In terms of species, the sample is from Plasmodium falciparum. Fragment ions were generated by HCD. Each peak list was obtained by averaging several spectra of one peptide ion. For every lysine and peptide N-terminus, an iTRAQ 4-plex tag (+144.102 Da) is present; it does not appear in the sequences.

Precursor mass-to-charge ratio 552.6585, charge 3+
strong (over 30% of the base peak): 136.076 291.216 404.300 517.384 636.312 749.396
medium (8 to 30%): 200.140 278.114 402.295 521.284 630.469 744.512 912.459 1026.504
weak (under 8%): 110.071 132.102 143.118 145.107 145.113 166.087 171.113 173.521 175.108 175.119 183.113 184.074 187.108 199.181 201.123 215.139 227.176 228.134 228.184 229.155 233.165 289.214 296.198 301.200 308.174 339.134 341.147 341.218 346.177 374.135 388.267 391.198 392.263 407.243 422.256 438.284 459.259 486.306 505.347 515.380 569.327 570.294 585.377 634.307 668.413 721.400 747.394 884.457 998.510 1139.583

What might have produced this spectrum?
YVNDLYNLILK (0.99)

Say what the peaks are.
291.216 = y1 +K; 404.300 = y2 +L; 517.384 = y3 +I; 630.469 = y4 +L; 744.512 = y5 +N; 308.174 = b1 +Y; 407.243 = b2 +V; 521.284 = b3 +N; 636.312 = b4 +D; 749.396 = b5 +L; 912.459 = b6 +Y; 1026.504 = b7 +N; 1139.583 = b8 +L; 721.400 = a5; 884.457 = a6; 998.510 = a7; 199.181 = internal LI-CO; 200.140 = internal NL-CO; 227.176 = internal LI; 228.134 = internal NL; 278.114 = internal YN; 341.218 = internal NLI; 391.198 = internal LYN; 136.076 = Y immonium; 145.107 = tag ion

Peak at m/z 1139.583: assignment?
m/z 1139.583: b8, the first 8 residues (YVNDLYNL), charge 1+.